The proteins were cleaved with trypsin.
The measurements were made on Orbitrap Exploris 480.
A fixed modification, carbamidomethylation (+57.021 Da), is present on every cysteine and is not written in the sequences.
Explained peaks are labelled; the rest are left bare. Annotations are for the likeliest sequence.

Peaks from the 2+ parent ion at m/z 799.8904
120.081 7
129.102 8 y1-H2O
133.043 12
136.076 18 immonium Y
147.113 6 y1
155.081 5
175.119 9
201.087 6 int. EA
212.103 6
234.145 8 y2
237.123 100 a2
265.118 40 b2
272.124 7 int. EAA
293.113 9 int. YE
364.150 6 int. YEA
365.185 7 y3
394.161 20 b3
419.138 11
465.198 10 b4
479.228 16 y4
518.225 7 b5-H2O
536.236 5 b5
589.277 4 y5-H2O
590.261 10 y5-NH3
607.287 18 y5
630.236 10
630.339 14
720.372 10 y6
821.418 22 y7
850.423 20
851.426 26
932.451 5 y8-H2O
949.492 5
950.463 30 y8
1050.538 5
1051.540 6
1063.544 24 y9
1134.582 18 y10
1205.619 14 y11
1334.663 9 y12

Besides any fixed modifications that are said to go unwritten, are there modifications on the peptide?
Modifications to report: none.

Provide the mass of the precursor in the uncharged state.
The calculation (m/z − 1.00728) × 2 returns 1597.766 Da.

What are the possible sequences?
1) TYEAALETIQNMSK - 0.99

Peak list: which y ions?
y1, y2, y3, y4, y5, y6, y7, y8, y9, y10, y11 and y12.

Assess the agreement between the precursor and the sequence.
The expected m/z is 799.8902, making the error +0.3 ppm.